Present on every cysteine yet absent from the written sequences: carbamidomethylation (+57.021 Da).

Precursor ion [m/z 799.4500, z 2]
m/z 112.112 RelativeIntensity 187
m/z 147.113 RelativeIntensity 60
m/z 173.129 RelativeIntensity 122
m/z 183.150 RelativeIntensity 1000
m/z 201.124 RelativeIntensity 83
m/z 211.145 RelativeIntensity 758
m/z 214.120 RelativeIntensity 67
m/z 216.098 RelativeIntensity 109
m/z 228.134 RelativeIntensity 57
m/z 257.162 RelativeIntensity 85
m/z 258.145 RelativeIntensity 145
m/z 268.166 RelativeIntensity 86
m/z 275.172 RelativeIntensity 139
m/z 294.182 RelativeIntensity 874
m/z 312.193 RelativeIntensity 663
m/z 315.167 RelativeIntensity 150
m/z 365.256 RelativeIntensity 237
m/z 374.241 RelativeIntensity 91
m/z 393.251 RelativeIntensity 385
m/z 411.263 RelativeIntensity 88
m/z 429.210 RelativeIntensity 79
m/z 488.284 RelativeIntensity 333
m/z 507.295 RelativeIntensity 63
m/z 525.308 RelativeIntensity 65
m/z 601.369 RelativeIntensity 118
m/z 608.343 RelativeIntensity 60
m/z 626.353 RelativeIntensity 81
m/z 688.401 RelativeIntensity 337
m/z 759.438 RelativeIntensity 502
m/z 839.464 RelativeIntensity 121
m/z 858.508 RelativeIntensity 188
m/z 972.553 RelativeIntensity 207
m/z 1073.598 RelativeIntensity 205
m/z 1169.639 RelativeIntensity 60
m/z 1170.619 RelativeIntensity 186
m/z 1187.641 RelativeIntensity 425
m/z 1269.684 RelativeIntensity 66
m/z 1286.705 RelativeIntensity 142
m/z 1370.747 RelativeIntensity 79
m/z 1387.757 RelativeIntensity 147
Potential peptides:
#1 LNRLENLLEEINK (90%)
Modifications: none; Molecular formula: C69H120N20O23; Calculated monoisotopic mass: 1596.8835 Da; Matched intensity: 9%; Bond coverage: 5 of 12; Precursor neutral mass: 1596.885 Da; Order taken from the database: L1-N2, R3-E5, L7-E10, I11-N12
Peaks accounted for:
y1: 147.113
y3: 374.241
y7: 858.508
y8: 972.553
y11: 1370.747
b2: 228.134
b5: 626.353
b5-H2O: 608.343

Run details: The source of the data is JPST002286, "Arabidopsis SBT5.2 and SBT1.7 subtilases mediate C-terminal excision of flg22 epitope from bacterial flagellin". Recorded for this sample: organism: Arabidopsis thaliana; strain: Columbia; material: submerged culture medium; genotype: wild type; medium: B5 liquid medium with 1% sucrose; extract: Lys-C/trypsin digest. Proteins were proteolysed with trypsin. Instrument used: Q Exactive. Fragmentation used: HCD.